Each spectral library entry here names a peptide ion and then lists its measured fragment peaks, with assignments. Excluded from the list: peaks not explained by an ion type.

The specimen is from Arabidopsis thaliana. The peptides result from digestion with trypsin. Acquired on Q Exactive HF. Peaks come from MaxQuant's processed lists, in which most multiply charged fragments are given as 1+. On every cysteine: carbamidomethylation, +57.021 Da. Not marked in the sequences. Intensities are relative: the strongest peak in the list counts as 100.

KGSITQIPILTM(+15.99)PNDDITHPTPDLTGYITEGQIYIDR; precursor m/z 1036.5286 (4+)
[290.146] 10 = y2
[403.230] 10 = y3
[566.294] 28 = y4
[567.848] 10 = b11-H2O++
[615.348] 5 = b6
[679.378] 16 = y5
[728.432] 41 = b7
[807.437] 12 = y6
[825.484] 8 = b8
[847.429] 3 = y7-NH3
[864.458] 64 = y7
[938.570] 24 = b9
[993.499] 37 = y8
[1051.651] 5 = b10
[1077.525] 3 = y9-NH3
[1094.548] 100 = y9
[1145.603] 4 = b21++
[1152.701] 8 = b11
[1189.602] 4 = y10-H2O
[1207.631] 27 = y10
[1281.726] 12 = b12-H2O
[1299.735] 21 = b12
[1358.690] 6 = b25++
[1370.694] 5 = y11
[1378.214] 7 = b26-H2O++
[1427.707] 5 = y12
[1496.199] 3 = y26++
[2072.058] 59 = p++
[2092.050] 6 = b19
[2502.247] 11 = b23
[2518.216] 3 = y22
[2615.337] 17 = b24
[2729.331] 3 = y24-H2O
[2755.404] 6 = b26-H2O
[2756.372] 3 = b26-NH3
[2773.376] 74 = b26
[2826.329] 11 = y25-H2O
[2844.340] 72 = y25
[2918.429] 6 = b27-H2O
[2936.437] 67 = b27
[3049.517] 23 = b28
[3092.415] 8 = y27
Confidence: 0.99